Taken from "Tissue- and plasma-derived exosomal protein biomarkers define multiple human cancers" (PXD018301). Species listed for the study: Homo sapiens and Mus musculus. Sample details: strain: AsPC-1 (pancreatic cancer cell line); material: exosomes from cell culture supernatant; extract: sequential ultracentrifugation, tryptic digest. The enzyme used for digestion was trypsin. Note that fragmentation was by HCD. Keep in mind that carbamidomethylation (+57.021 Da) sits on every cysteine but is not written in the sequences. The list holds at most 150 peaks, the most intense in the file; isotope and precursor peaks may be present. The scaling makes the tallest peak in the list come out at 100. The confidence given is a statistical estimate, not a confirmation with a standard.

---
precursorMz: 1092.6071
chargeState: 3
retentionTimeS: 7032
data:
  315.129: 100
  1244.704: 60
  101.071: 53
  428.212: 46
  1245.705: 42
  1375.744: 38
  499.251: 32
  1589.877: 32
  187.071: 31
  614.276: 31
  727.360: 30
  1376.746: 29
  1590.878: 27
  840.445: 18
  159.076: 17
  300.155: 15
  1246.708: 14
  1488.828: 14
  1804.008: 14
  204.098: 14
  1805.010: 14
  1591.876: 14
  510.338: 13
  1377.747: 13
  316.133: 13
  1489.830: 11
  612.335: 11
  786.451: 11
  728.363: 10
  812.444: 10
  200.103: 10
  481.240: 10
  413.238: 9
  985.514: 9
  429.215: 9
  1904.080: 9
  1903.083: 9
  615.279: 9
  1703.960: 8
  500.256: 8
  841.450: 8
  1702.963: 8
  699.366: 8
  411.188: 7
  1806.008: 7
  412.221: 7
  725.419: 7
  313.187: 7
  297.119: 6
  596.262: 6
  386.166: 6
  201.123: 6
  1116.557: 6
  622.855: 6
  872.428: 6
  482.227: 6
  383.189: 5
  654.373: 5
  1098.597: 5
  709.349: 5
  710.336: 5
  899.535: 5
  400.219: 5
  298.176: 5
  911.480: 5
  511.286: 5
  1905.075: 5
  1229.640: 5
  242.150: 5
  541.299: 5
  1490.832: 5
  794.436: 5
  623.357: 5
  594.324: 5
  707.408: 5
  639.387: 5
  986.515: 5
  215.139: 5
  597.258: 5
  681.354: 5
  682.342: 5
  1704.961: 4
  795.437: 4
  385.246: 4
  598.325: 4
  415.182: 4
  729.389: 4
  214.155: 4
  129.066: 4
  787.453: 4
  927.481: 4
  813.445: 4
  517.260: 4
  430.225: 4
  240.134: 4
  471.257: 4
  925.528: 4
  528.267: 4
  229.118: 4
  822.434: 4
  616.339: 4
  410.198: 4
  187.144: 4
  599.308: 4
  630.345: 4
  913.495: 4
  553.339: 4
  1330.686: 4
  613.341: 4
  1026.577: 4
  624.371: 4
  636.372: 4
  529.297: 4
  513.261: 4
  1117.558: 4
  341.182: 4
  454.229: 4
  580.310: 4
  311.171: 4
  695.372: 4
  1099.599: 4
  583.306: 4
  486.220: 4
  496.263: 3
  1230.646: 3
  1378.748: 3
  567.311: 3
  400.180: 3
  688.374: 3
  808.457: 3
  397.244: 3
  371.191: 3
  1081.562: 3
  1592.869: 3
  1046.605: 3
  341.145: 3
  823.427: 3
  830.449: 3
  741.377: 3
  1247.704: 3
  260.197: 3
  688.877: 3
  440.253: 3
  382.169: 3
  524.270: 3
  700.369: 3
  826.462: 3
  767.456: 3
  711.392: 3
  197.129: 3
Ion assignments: [(315.13, "b3"), (1244.70, "y10"), (101.07, "imm. Q"), (428.21, "b4"), (1245.71, "y10 13C"), (499.25, "b5"), (187.07, "b2"), (614.28, "b6"), (727.36, "b7"), (840.45, "b8"), (159.08, "a2"), (300.16, "int. IAD"), (1246.71, "y10 13C2"), (510.34, "y4"), (316.13, "b3 13C"), (786.45, "y6"), (728.36, "b7 13C"), (812.44, "a8"), (200.10, "int. AQ"), (481.24, "b5-H2O"), (413.24, "int. IADI"), (429.22, "b4 13C"), (615.28, "b6 13C"), (500.26, "b5 13C"), (841.45, "b8 13C"), (699.37, "a7"), (411.19, "b4-NH3"), (313.19, "int. AQI"), (297.12, "b3-H2O"), (596.26, "b6-H2O"), (201.12, "int. LS"), (622.86, "y10++"), (482.23, "b5-NH3"), (709.35, "b7-H2O"), (710.34, "b7-NH3"), (899.54, "y7"), (400.22, "a4"), (242.15, "int. QI"), (794.44, "y13-H2O++"), (623.36, "y10++ 13C"), (639.39, "y5"), (215.14, "int. TI"), (214.16, "int. QI-CO"), (129.07, "int. AG"), (787.45, "y6 13C"), (927.48, "b9"), (813.45, "a8 13C"), (471.26, "a5"), (229.12, "int. DI"), (822.43, "b8-H2O"), (187.14, "y3++"), (1046.61, "y8"), (1247.70, "y10 13C3"), (260.20, "y2"), (700.37, "a7 13C"), (197.13, "int. TI-H2O")]
Best hit: DAQIADILSTAGTVVTITIM(+15.99)PTFIFEHIIK at M+1
Assignment confidence: probable
PTMs: oxidation on M20
Elemental formula: C150H244N34O45S
Backbone bonds with an ion: 16 of 29
From protein: Syntenin-1 (Sdcbp, O08992)
Protein's organism: Mus musculus
Precursor neutral mass: 3274.799 Da (M+1 peak)
Stretches of unproven order: D1-A2, T10-M20, P21-T22, I29-K30